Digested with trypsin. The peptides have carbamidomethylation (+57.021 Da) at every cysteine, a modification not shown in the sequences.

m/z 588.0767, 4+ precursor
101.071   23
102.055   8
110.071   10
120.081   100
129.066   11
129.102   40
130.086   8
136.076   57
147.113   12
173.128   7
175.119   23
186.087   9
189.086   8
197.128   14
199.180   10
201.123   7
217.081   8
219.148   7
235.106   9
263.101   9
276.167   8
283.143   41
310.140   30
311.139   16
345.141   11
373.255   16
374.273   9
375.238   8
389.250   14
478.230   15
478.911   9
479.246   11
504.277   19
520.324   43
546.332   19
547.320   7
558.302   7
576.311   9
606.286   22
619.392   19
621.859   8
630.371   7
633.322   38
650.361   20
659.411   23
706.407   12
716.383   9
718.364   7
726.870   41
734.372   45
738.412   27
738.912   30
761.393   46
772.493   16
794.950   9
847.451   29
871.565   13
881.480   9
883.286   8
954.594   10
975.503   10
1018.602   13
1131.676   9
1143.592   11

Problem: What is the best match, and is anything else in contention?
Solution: KFVGGSGQISEQIM(ox)VLLGDKVK
Posterior probability: 99%

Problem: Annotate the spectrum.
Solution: [(147.113, "y1"), (374.273, "y3"), (546.332, "y5"), (659.411, "y6"), (772.493, "y7"), (871.565, "y8"), (1018.602, "y9"), (1131.676, "y10"), (630.371, "y11^2+"), (738.412, "y13^2+"), (794.950, "y14^2+"), (276.167, "b2"), (375.238, "b3"), (576.311, "b6"), (761.393, "b8"), (129.102, "y1-H2O"), (130.086, "y1-NH3"), (954.594, "y9-CH4SO"), (621.859, "y11-NH3^2+"), (706.407, "y13-CH4SO^2+"), (558.302, "b6-H2O"), (345.141, "int SEQ"), (101.071, "Imm-Q"), (102.055, "Imm-E"), (120.081, "Imm-F"), (738.912, "y13^2+ iso1")]
Likely also present: FYPPDPAQLTEDITR (3+), giving y1 175.119, b2 311.139, y3 389.250, y4 504.277, y5 633.322, y7 847.451, y8 975.503, y10 1143.592